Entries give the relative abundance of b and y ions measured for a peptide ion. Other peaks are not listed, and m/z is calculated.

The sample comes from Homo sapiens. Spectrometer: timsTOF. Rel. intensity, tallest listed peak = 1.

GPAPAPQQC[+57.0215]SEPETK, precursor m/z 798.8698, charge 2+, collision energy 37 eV
474.2558 | 1.000 = y4+
226.1186 | 0.743 = b3+
747.3784 | 0.583 = b8+
850.3611 | 0.473 = y7+
248.1605 | 0.451 = y2+
690.3304 | 0.451 = y6+
1106.4783 | 0.405 = y9+
323.1714 | 0.388 = b4+
978.4197 | 0.338 = y8+
1203.5310 | 0.338 = y10+
394.2085 | 0.325 = b5+
619.3198 | 0.253 = b7+
1274.5681 | 0.228 = y11+
603.2985 | 0.219 = y5+
994.4411 | 0.215 = b10+
1371.6208 | 0.211 = y12+
1123.4836 | 0.198 = b11+
1442.6581 | 0.110 = y13+

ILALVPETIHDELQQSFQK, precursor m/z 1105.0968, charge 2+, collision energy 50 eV
637.3304 | 1.000 = y5+
510.3650 | 0.691 = b5+
1007.5156 | 0.610 = y8+
298.2125 | 0.596 = b3+
411.2966 | 0.566 = b4+
509.2718 | 0.551 = y4+
607.4178 | 0.471 = b6+
878.4730 | 0.427 = y7+
1699.8286 | 0.419 = y14+
950.5921 | 0.338 = b9+
837.5081 | 0.331 = b8+
1122.5426 | 0.243 = y9+
1473.7333 | 0.243 = y12+
1572.8632 | 0.221 = b14+

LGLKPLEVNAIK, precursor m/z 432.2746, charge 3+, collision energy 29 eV
544.3453 | 1.000 = y5+
591.3663 | 0.601 = y11++
850.5397 | 0.576 = b8+
506.3135 | 0.479 = y9++
445.2769 | 0.382 = y4+
442.2660 | 0.357 = y8++
673.3879 | 0.353 = y6+
260.1969 | 0.307 = y2+
331.2340 | 0.298 = y3+
509.3446 | 0.260 = b5+
883.5247 | 0.252 = y8+
751.4713 | 0.248 = b7+
786.4720 | 0.177 = y7+
1011.6197 | 0.177 = y9+

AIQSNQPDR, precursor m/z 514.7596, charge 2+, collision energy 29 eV
515.2573 | 1.000 = y4+
716.3322 | 0.322 = y6+
387.1987 | 0.291 = y3+
290.1459 | 0.259 = y2+
629.3002 | 0.253 = y5+
514.2620 | 0.213 = b5+
844.3907 | 0.211 = y7+
854.4003 | 0.099 = b8+

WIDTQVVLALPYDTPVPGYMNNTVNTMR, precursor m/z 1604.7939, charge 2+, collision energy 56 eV
1139.6459 | 1.000 = b10+
521.2501 | 0.674 = y4+
743.3723 | 0.562 = b6+
955.5247 | 0.549 = b8+
620.3185 | 0.542 = y5+
644.3038 | 0.493 = b5+
949.4520 | 0.451 = y8+
842.4407 | 0.424 = b7+
1026.5619 | 0.417 = b9+
1080.4924 | 0.417 = y9+
1397.6300 | 0.333 = y12+
1514.7889 | 0.326 = b13+
721.3661 | 0.319 = y6+
1694.7988 | 0.271 = y15+

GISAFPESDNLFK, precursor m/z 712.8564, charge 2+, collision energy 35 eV
949.4625 | 1.000 = y8+
1096.5310 | 0.327 = y9+
476.2504 | 0.261 = b5+
329.1819 | 0.220 = b4+
258.1448 | 0.195 = b3+
294.1812 | 0.172 = y2+
1254.6001 | 0.150 = y11+
702.3457 | 0.149 = b7+
521.3082 | 0.143 = y4+
852.4098 | 0.107 = y7+
723.3672 | 0.105 = y6+
636.3351 | 0.091 = y5+
1167.5681 | 0.081 = y10+
1018.4476 | 0.063 = b10+
573.3031 | 0.045 = b6+
1278.6001 | 0.043 = b12+

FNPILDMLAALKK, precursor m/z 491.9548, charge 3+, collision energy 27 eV
700.3665 | 1.000 = b6+
459.3289 | 0.994 = y4+
585.3395 | 0.646 = b5+
606.8729 | 0.604 = y11++
388.2918 | 0.506 = y3+
663.8943 | 0.494 = y12++
262.1186 | 0.465 = b2+
558.3465 | 0.448 = y10++
530.3661 | 0.430 = y5+
889.5176 | 0.250 = y8+
1115.6857 | 0.244 = y10+
1002.6016 | 0.215 = y9+

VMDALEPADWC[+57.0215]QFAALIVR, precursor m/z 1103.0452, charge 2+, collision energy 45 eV
274.1874 | 1.000 = y2+
500.3555 | 0.959 = y4+
642.4297 | 0.918 = y6+
387.2714 | 0.775 = y3+
1634.6978 | 0.663 = b14+
917.5567 | 0.633 = y8+
942.4237 | 0.612 = b9+
1077.5874 | 0.541 = y9+
659.3069 | 0.490 = b6+
417.1802 | 0.479 = b4+
789.4981 | 0.439 = y7+
530.2643 | 0.418 = b5+
346.1431 | 0.398 = b3+
1263.6666 | 0.377 = y10+
571.3926 | 0.367 = y5+
827.3968 | 0.367 = b8+
1546.7834 | 0.245 = y13+

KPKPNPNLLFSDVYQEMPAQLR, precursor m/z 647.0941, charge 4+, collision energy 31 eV
584.3515 | 1.000 = y5+
776.4413 | 0.495 = b7+
676.3721 | 0.469 = b12++
445.2664 | 0.371 = b8++
416.2616 | 0.362 = y3+
725.9062 | 0.362 = b13++
292.6794 | 0.319 = y5++
807.4379 | 0.257 = b14++
1002.6095 | 0.251 = b9+
844.4346 | 0.234 = y7+
715.3920 | 0.225 = y6+
889.5254 | 0.225 = b8+
565.3456 | 0.218 = b5+
575.3426 | 0.212 = b10++
1351.7368 | 0.205 = b12+
718.8456 | 0.199 = y12++
972.4931 | 0.199 = y8+
871.4672 | 0.195 = b15++
487.2987 | 0.192 = y4+
501.8084 | 0.163 = b9++
1450.8053 | 0.156 = b13+
935.9885 | 0.117 = b16++
1613.8687 | 0.078 = b14+